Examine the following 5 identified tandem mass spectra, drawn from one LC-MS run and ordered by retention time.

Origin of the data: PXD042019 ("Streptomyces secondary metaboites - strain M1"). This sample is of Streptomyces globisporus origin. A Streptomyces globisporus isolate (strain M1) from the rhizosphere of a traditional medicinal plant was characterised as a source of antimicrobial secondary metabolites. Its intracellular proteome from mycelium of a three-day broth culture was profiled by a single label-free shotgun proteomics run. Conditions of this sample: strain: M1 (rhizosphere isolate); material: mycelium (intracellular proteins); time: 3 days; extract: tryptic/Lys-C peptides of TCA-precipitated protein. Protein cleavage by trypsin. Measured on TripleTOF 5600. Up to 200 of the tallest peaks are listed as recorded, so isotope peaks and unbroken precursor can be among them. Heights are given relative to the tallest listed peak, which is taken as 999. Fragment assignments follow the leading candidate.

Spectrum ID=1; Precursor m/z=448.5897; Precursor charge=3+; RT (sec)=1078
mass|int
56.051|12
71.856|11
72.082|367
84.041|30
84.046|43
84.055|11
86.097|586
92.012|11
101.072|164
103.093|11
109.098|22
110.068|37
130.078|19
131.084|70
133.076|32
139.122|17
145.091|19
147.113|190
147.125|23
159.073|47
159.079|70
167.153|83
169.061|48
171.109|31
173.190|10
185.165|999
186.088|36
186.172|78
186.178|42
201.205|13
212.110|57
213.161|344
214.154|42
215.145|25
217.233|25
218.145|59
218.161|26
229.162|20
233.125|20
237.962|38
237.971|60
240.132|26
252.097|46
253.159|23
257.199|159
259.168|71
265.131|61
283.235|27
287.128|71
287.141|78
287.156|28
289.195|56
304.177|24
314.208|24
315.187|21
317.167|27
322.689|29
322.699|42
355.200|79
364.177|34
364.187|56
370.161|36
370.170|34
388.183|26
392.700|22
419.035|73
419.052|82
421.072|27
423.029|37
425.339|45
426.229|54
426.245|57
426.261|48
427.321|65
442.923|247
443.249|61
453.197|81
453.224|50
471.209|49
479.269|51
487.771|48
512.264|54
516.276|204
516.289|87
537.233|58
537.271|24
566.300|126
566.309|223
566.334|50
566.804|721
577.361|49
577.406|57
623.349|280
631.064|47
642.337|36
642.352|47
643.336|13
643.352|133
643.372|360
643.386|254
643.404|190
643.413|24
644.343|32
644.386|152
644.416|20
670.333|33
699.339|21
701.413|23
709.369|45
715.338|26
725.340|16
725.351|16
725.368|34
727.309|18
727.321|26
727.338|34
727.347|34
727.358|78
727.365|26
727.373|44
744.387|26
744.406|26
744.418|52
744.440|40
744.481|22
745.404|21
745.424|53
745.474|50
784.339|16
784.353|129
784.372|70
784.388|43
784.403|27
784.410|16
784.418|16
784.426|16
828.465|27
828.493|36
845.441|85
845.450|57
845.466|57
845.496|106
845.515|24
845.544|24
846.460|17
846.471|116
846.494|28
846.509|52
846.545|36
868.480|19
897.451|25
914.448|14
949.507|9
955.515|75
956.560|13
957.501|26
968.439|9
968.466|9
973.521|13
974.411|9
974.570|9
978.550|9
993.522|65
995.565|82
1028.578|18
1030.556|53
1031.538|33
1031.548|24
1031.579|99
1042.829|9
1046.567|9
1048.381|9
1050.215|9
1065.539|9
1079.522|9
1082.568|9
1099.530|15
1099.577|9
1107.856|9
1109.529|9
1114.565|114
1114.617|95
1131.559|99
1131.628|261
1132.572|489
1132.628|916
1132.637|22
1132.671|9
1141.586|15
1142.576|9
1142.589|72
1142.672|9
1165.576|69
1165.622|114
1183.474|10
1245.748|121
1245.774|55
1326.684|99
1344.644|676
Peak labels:
* 147.113 = y1
* 218.145 = y2
* 643.372 = y6
* 744.418 = y7
* 845.466 = y8
* 973.521 = y9
* 1030.556 = y10
* 566.300 = y11²⁺
* 213.161 = b2
* 314.208 = b3
* 955.515 = y9-H2O
* 1114.565 = y11-NH3
* 185.165 = a2
* 388.183 = internal TGQT
* 426.229 = internal PEKA
* 72.082 = imm V
* 86.097 = imm L/I
Best match: VLTGQTTPEKAAK
Confidence: 0.99
Mods: none
Chemical formula: C58H102N16O20
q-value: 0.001

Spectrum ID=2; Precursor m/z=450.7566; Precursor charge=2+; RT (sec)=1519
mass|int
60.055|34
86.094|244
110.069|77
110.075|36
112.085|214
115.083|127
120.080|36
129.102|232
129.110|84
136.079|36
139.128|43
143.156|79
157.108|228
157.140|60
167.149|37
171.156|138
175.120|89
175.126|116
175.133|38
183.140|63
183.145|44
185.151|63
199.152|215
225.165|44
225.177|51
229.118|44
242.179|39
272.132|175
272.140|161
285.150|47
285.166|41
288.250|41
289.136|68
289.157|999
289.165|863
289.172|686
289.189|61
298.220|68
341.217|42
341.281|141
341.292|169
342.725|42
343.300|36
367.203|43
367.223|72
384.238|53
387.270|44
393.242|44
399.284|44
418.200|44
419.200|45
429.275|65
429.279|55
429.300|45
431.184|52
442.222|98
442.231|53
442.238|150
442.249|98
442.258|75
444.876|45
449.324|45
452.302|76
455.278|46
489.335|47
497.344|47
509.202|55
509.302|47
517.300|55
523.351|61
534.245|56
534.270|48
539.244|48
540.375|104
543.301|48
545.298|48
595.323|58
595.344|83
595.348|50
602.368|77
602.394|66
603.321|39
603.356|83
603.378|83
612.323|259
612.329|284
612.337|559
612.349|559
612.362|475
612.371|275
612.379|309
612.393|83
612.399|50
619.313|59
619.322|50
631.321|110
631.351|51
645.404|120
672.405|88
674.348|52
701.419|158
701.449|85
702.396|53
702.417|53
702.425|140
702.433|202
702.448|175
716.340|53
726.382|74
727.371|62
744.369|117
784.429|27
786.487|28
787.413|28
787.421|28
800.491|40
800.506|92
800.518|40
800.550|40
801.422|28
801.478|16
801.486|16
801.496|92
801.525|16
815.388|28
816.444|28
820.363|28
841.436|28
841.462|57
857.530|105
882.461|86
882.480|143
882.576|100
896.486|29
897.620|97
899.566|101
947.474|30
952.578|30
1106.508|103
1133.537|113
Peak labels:
* 175.120 = y1
* 289.165 = y2
* 631.321 = y6
* 384.238 = b4
* 612.349 = b6
* 157.108 = y1-H2O
* 272.140 = y2-NH3
* 727.371 = y7-NH3
* 595.323 = b6-NH3
* 442.238 = precursor-NH3²⁺
Best match: RLGGIDNR
Confidence: 0.95
Mods: none
Chemical formula: C36H65N15O12
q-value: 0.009

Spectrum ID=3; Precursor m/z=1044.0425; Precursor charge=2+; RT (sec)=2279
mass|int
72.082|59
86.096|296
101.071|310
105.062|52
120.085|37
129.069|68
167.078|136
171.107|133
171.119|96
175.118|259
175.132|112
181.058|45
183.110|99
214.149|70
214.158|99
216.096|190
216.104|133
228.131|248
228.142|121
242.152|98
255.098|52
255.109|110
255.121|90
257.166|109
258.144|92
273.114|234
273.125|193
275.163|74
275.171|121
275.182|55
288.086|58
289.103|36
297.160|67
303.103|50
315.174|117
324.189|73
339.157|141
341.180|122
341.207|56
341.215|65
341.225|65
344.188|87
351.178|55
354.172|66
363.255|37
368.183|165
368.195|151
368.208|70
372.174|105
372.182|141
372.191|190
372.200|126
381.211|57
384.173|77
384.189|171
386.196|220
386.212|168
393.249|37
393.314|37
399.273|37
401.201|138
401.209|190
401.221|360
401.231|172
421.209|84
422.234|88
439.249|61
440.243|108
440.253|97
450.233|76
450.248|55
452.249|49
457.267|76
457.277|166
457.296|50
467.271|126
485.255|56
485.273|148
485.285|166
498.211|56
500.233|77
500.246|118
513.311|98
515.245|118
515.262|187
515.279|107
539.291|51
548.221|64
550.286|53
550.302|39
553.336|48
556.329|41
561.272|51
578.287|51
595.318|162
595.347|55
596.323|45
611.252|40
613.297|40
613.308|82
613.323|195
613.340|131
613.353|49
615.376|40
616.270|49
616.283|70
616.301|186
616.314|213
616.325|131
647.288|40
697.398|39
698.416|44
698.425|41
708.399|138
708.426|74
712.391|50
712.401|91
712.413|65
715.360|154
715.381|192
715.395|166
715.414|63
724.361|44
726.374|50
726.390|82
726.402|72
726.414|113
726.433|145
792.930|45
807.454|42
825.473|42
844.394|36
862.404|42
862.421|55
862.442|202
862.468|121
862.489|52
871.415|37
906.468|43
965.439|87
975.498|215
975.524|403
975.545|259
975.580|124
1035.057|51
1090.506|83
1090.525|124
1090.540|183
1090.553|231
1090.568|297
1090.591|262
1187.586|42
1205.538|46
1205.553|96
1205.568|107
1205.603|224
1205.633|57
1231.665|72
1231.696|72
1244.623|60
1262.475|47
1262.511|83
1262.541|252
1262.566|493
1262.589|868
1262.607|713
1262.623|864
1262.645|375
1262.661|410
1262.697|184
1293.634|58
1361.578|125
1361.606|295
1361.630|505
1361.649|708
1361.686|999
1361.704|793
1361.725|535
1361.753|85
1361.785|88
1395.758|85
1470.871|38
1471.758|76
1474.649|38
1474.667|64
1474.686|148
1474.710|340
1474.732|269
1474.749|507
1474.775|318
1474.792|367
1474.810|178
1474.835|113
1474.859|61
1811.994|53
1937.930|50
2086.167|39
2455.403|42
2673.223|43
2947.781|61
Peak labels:
* 175.118 = y1
* 401.209 = y3
* 515.262 = y4
* 616.301 = y5
* 715.381 = y6
* 862.442 = y7
* 975.524 = y8
* 1090.553 = y9
* 1205.568 = y10
* 1262.607 = y11
* 1361.686 = y12
* 1474.749 = y13
* 258.144 = b3
* 386.196 = b4
* 485.273 = b5
* 613.323 = b6
* 726.414 = b7
* 825.473 = b8
* 1471.758 = b14
* 384.189 = y3-NH3
* 1187.586 = y10-H2O
* 906.468 = y16-H2O²⁺
* 368.195 = b4-H2O
* 595.318 = b6-H2O
* 708.399 = b7-H2O
* 457.277 = a5
* 698.416 = a7
* 341.215 = internal VQI
* 72.082 = imm V
* 86.096 = imm L/I
* 101.071 = imm Q
* 596.323 = b6-H2O 13C
Best match: IGSQVQIVGDDLFVTNPER
Confidence: 0.99
Mods: none
Chemical formula: C91H147N25O31
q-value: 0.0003
Protein match: Enolase (eno, A0ABN8VAG6)
Location: 301-319
Protein's organism: Streptomyces globisporus

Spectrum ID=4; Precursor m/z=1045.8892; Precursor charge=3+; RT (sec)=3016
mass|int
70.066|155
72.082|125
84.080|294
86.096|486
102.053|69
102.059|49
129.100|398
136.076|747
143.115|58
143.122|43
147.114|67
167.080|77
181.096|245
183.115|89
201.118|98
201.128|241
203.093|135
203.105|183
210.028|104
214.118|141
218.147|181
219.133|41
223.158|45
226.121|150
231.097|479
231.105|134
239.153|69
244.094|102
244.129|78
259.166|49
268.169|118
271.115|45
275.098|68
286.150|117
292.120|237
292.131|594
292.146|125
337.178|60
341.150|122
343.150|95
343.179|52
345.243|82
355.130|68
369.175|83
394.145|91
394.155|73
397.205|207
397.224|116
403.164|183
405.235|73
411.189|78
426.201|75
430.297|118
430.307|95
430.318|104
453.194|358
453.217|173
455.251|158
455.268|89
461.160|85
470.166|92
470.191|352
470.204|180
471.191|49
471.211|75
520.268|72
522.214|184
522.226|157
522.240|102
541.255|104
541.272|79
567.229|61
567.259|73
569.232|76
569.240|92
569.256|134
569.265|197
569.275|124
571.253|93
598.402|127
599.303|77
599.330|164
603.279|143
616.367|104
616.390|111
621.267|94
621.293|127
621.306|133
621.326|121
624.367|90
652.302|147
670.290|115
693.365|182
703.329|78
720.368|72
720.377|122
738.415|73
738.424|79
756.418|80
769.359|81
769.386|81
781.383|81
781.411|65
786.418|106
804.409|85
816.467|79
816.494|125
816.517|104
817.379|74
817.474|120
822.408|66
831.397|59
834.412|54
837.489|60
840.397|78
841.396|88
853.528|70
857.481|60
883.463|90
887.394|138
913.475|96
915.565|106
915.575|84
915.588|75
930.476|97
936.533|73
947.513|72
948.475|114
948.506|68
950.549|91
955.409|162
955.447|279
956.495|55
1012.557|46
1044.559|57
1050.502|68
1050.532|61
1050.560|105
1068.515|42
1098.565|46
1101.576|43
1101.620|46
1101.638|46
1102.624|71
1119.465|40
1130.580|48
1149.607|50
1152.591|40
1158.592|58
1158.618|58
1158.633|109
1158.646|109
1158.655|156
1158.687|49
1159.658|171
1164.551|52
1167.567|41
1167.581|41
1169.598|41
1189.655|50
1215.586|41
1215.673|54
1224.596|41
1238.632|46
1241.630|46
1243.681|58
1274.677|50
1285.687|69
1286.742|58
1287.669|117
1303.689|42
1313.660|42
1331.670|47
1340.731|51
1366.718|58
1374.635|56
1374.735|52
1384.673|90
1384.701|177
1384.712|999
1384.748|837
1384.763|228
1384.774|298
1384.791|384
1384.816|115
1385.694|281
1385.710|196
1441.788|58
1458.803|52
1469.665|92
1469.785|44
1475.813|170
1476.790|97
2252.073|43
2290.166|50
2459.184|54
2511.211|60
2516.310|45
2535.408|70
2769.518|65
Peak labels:
* 147.114 = y1
* 218.147 = y2
* 430.307 = y4
* 616.367 = y6
* 816.494 = y8
* 915.565 = y9
* 1101.620 = y11
* 1158.633 = y12
* 1287.669 = y13
* 1384.748 = y14
* 231.097 = b2
* 394.155 = b3
* 522.214 = b4
* 621.293 = b5
* 720.368 = b6
* 834.412 = b7
* 1303.689 = b11
* 1374.735 = b12
* 599.330 = y6-NH3
* 1366.718 = y14-H2O
* 603.279 = b5-H2O
* 703.329 = b6-NH3
* 817.379 = b7-NH3
* 930.476 = b8-NH3
* 1285.687 = b11-H2O
* 786.418 = b14-NH3²⁺
* 203.105 = a2
* 244.094 = internal EGG
* 470.191 = internal PEGGE
* 569.256 = internal PEGGEV
* 70.066 = imm P
* 72.082 = imm V
* 84.080 = imm K-NH3
* 86.096 = imm L/I
* 136.076 = imm Y
* 471.191 = internal PEGGE 13C
Best match: TEYQVVNLDKLATLYPEGGEVTVADLVAK
Confidence: 0.90
Mods: none
Chemical formula: C141H227N33O47
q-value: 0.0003
Protein match: Large ribosomal subunit protein uL15 (rplO, A0A2U8NMV7)
Location: 76-104
Protein's organism: Streptomyces globisporus

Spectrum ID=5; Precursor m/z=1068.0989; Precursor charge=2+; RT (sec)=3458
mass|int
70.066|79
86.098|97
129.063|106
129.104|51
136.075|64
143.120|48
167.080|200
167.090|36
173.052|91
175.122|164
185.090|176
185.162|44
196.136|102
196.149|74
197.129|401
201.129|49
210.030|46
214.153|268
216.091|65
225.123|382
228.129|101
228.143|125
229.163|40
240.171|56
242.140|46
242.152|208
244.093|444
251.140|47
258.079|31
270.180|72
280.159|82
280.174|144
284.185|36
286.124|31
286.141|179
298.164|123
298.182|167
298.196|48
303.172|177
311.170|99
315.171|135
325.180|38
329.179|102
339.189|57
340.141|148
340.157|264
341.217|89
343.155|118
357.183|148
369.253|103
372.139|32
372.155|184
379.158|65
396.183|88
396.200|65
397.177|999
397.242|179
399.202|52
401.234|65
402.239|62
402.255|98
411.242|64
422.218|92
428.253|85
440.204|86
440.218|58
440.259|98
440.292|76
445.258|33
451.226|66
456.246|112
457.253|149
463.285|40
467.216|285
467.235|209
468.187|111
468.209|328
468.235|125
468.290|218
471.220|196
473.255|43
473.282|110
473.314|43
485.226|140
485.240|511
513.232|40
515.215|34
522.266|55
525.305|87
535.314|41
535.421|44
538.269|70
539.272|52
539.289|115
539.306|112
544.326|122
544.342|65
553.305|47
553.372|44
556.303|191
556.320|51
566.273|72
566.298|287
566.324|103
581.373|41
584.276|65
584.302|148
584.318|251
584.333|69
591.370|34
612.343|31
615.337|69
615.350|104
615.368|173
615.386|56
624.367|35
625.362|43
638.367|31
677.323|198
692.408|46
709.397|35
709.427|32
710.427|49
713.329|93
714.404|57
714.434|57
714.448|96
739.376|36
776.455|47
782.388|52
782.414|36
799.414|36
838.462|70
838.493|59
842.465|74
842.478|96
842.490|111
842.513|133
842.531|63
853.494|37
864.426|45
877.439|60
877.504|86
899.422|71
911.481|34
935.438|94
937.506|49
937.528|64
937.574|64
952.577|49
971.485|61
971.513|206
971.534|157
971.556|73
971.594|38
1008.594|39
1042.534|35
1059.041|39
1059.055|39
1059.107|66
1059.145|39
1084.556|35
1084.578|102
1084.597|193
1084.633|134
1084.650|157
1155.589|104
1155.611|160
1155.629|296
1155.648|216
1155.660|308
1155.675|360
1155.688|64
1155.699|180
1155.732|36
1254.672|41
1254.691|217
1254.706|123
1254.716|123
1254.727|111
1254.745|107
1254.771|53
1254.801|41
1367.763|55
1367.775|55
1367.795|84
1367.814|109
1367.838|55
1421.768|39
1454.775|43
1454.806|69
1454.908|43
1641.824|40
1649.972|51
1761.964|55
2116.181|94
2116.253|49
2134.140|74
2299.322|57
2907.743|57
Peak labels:
* 175.122 = y1
* 303.172 = y3
* 473.282 = y5
* 544.326 = y6
* 615.350 = y7
* 714.434 = y8
* 842.490 = y9
* 971.534 = y10
* 1084.597 = y11
* 1155.648 = y12
* 1254.716 = y13
* 1367.795 = y14
* 1454.806 = y15
* 776.455 = y16²⁺
* 242.152 = b2
* 357.183 = b3
* 485.240 = b5
* 584.302 = b6
* 1421.768 = b14
* 1761.964 = y19-NH3
* 225.123 = b2-NH3
* 340.157 = b3-NH3
* 396.183 = b4-H2O
* 397.177 = b4-NH3
* 467.216 = b5-H2O
* 468.209 = b5-NH3
* 566.298 = b6-H2O
* 214.153 = a2
* 329.179 = a3
* 1059.107 = precursor-H2O²⁺
* 244.093 = internal DGA
* 286.141 = internal LDG
* 397.242 = internal VPSL
* 70.066 = imm P
* 86.098 = imm L/I
Best match: QLDGAVPSLVALEQVAAAVAGR
Confidence: 0.99
Mods: none
Chemical formula: C93H159N27O30
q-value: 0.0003